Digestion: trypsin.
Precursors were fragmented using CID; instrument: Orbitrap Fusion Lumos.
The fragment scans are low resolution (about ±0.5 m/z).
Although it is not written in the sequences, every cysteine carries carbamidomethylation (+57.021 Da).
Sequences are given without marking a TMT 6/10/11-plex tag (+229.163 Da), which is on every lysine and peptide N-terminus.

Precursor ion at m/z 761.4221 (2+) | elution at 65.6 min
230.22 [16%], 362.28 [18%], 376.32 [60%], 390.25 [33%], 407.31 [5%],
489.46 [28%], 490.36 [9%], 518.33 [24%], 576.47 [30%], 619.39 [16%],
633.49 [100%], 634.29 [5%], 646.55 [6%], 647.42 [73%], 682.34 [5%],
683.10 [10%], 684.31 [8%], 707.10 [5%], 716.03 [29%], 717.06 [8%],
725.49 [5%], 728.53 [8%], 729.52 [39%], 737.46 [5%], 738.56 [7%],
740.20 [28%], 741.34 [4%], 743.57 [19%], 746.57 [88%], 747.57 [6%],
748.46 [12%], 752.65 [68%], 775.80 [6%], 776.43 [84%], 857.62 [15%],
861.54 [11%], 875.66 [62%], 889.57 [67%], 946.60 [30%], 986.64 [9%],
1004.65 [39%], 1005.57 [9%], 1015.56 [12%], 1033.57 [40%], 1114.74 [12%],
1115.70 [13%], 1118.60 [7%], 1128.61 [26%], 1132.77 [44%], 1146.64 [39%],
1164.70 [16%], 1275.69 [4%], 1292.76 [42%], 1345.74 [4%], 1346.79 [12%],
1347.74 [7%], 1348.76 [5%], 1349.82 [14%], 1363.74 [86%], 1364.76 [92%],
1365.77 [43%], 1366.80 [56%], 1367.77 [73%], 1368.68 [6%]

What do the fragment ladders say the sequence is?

Precursor record: m/z 761.4221 | charge 2+ | neutral mass 1520.830 Da.

The y-ion series, read from the C-terminus, with a start of 19.018 (water plus a proton):
y1 376.32: +357.30 = K(+229.16)
y2 489.46: +113.14 = L/I
y3 576.47: +87.01 = S
y4 633.49: +57.02 = G
y5 746.57: +113.08 = L/I
y6 875.66: +129.09 = E
y7 1004.65: +128.99 = E
y8 1132.77: +128.12 = Q
Between the last y ion and the whole peptide (MH+): 389.07 = C(+57.02) with the terminal +229.16

The b series goes from the N-terminus, and its starting value is a proton (1.007):
b1 390.25: +389.24 = C(+57.02) with the terminal +229.16
b2 518.33: +128.08 = Q
b3 647.42: +129.09 = E
b4 776.43: +129.01 = E
b5 889.57: +113.14 = L/I
b6 946.60: +57.03 = G
b7 1033.57: +86.97 = S
b8 1146.64: +113.07 = L/I
Whole peptide (MH+, less water) minus the last b ion: 357.19 = K(+229.16)

Peptide: CQEELGSLK | calculated mass: 1520.827 Da. These steps cannot tell L from I.

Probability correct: 99%
Fragment annotation: 362.28 -> a1 | 376.32 -> y1 | 390.25 -> b1 | 489.46 -> y2 | 518.33 -> b2 | 576.47 -> y3 | 619.39 -> a3 | 633.49 -> y4 | 647.42 -> b3 | 728.53 -> y5-H2O | 746.57 -> y5 | 747.57 -> y5 isotope | 748.46 -> a4 | 752.65 -> precursor-H2O(2+) | 776.43 -> b4 | 857.62 -> y6-H2O | 861.54 -> a5 | 875.66 -> y6 | 889.57 -> b5 | 946.60 -> b6 | 986.64 -> y7-H2O | 1004.65 -> y7 | 1005.57 -> y7 isotope | 1015.56 -> b7-H2O | 1033.57 -> b7 | 1114.74 -> y8-H2O | 1115.70 -> y8-NH3 | 1118.60 -> a8 | 1128.61 -> b8-H2O | 1132.77 -> y8 | 1146.64 -> b8